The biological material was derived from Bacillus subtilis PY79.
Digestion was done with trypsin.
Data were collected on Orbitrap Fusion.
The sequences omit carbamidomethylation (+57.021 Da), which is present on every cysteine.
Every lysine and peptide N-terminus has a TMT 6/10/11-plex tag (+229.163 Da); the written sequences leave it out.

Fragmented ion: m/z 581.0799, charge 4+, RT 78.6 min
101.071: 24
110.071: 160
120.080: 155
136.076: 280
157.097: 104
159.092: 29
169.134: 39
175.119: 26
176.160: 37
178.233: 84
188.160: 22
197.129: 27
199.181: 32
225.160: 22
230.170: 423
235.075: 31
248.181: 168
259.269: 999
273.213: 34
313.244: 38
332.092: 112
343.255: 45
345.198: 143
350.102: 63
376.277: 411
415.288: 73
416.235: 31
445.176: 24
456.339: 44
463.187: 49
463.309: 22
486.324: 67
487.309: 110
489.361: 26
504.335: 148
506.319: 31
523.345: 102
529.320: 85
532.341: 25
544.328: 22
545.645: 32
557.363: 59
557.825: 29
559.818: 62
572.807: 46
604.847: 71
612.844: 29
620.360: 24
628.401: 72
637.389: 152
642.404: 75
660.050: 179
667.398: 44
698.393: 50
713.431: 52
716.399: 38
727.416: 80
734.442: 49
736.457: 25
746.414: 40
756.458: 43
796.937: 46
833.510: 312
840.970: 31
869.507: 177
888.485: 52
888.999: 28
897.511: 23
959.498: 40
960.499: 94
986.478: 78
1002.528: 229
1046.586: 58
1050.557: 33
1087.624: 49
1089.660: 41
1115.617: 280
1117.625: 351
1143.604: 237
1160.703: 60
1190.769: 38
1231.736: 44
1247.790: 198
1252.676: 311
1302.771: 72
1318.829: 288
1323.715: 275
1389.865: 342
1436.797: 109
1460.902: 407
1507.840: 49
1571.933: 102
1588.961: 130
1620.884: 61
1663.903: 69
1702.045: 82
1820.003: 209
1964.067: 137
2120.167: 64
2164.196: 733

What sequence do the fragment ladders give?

The precursor ion at m/z 581.0799 carries charge 4+, so its neutral mass is 2320.290 Da.

The y ladder begins at 19.018 (water plus a proton) and is read from the C-terminus:
y1 376.277: +357.259 = K(+229.16)
y2 504.335: +128.058 = Q
y3 667.398: +163.063 = Y
What is left from the last y ion to MH+: 1653.90 = residues not identified by this step

b series, N-terminal residue first, counted from a proton (1.007):
b1 343.255: +342.248 = L/I with the terminal +229.16
b2 456.339: +113.084 = L/I
b(n) 888.485: +432.146 = residues not identified by this step
b(n) 1002.528: +114.043 = N
b(n) 1115.617: +113.089 = L/I
b(n) 1252.676: +137.059 = H
b(n) 1323.715: +71.039 = A
b(n) 1436.797: +113.082 = L/I
b(n) 1507.840: +71.043 = A

Given the precursor mass, the b ion at 1507.840 and the y ion at 667.398 break bonds that are 147.07 apart: F

The steps fix LL<gap 432.146>NLHALAFYQK, where a mass stands for residues that they leave open. Mass does not tell L from I, so L stands for either.

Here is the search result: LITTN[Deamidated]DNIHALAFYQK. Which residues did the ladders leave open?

432.146 Da is TTN[Deamidated]D, whose residues add up to 432.149.
Total: 2320.283 Da calculated, 2320.290 Da from the precursor.

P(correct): 90%
Not ruled out: LITTNDN[Deamidated]IHALAFYQK, probability 5%
Labelled peaks (first sequence):
| m/z | ion |
|---|---|
| 376.277 | y1 |
| 504.335 | y2 |
| 667.398 | y3 |
| 343.255 | b1 |
| 456.339 | b2 |
| 888.485 | b6 |
| 1002.528 | b7 |
| 1115.617 | b8 |
| 1252.676 | b9 |
| 1323.715 | b10 |
| 1436.797 | b11 |
| 1507.840 | b12 |
| 486.324 | y2-H2O |
| 487.309 | y2-NH3 |
| 1087.624 | a8 |
| 101.071 | Imm-Q |
| 110.071 | Imm-H |
| 120.080 | Imm-F |
| 136.076 | Imm-Y |
| 230.170 | cleaved tag |